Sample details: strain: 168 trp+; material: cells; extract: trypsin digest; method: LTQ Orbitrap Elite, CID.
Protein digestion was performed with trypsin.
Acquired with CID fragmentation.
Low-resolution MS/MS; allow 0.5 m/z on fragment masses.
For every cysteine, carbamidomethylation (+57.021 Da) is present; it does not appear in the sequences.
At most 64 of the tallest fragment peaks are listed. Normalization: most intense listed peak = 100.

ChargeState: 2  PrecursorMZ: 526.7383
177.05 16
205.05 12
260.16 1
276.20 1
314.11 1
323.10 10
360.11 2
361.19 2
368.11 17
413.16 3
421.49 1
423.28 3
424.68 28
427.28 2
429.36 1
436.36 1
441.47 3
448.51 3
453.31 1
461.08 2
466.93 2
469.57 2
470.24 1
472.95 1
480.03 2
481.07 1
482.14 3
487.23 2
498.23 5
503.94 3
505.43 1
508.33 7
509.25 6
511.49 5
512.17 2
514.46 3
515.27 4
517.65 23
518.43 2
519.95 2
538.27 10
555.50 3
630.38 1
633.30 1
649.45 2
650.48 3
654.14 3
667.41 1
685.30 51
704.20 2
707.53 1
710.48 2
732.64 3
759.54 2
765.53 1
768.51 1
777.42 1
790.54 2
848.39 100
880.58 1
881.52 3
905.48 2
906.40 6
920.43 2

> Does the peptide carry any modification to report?
No reportable modification.

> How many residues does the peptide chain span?
A total of 8 residues.

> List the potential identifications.
GFYFDFEK
ID confidence: almost certain, 99%
Other possibilities: none in contention

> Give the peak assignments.
y3 at 423.28, y4 at 538.27, y5 at 685.30, y6 at 848.39, y6^2 at 424.68, b2 at 205.05, b3 at 368.11, b4 at 515.27, b7 at 906.40, a2 at 177.05, a4 at 487.23, p-18^2 at 517.65

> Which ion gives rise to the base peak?
The peak at m/z 848.39 belongs to y6, i.e. the last 6 residues (YFDFEK), charge 1+.